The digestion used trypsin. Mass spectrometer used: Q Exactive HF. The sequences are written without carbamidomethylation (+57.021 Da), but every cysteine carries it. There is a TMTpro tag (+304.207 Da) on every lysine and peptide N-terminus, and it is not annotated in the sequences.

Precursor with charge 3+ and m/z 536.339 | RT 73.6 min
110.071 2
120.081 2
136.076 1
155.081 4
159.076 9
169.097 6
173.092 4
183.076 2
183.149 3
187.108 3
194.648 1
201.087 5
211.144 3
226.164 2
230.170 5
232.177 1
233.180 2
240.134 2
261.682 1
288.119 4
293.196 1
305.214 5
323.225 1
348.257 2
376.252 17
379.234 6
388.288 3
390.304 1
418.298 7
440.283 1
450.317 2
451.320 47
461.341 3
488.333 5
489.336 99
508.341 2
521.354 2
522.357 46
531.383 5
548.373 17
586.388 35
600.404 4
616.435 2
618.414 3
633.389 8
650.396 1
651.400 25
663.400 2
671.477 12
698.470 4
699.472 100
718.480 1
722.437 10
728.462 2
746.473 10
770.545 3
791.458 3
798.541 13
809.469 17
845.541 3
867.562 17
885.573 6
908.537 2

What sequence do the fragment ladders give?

The precursor appears at m/z 536.339 with charge 3+; its neutral mass is 1605.995 Da.

y ladder, starting at 19.018 for water plus a proton, read from the C-terminus:
y1 451.320: +432.302 = K(+304.21)
y2 522.357: +71.037 = A
y3 651.400: +129.043 = E
y4 722.437: +71.037 = A
y5 809.469: +87.032 = S
y6 908.537: +99.068 = V
Taking the last y ion from MH+ leaves 698.47 = an unresolved gap

b ions in order from the N-terminus, measured from a proton (1.007):
b1 376.252: +375.245 = A with the terminal +304.21
b2 489.336: +113.084 = L/I
b3 586.388: +97.052 = P
b4 699.472: +113.084 = L/I
b5 798.541: +99.069 = V
b6 885.573: +87.032 = S

The sequence assigned to this spectrum is ALPLVSAEAK, and its computed mass is 1605.995 Da. The ladders do not distinguish L from I.

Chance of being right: 0.99
What each peak is: int SA (159.076), int VS-H2O (169.097), int AE-CO (173.092), int AE-H2O (183.076), int LP-CO (183.149), int VS (187.108), int AE (201.087), int LP (211.144), y1^2 (226.164), y2^2 (261.682), int SAE (288.119), intact tag (305.214), a1 (348.257), b1 (376.252), y1 (451.320), a2 (461.341), b2 (489.336), y2 (522.357), b3 (586.388), y3-H2O (633.389), y3 (651.400), a4 (671.477), b4 (699.472), y4 (722.437), a5 (770.545), y5-H2O (791.458), b5 (798.541), y5 (809.469), b6-H2O (867.562), b6 (885.573), y6 (908.537)